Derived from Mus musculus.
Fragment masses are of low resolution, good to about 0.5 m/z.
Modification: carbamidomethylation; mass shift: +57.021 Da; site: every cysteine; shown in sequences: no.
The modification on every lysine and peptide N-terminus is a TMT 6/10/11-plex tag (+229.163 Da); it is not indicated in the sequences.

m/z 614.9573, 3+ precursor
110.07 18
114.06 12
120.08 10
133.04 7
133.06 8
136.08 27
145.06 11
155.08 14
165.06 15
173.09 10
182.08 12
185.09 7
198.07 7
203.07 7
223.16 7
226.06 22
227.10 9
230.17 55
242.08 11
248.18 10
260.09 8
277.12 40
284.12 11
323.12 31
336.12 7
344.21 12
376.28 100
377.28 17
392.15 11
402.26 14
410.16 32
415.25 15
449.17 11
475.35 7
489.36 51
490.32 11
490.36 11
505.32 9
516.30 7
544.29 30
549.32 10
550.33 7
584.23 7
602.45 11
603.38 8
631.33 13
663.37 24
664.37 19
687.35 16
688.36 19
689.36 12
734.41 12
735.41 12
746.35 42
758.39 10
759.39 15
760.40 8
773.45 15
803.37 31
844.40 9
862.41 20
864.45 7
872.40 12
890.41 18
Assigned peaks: 376.28 [y1], 489.36 [y2], 544.29 [b2], 631.33 [b3], 688.36 [b4], 516.30 [a2], 490.32 [y2 M+1]
ID: M(+15.99)S(+79.97)SGWS(+79.97)IEALK - moderate, 70% or M(+15.99)SS(+79.97)GWS(+79.97)IEALK - very low, 25% or M(+15.99)S(+79.97)S(+79.97)GWSIEALK - very low, 5%
The doubt is over which residue is modified.
Neutral mass: 1841.850 Da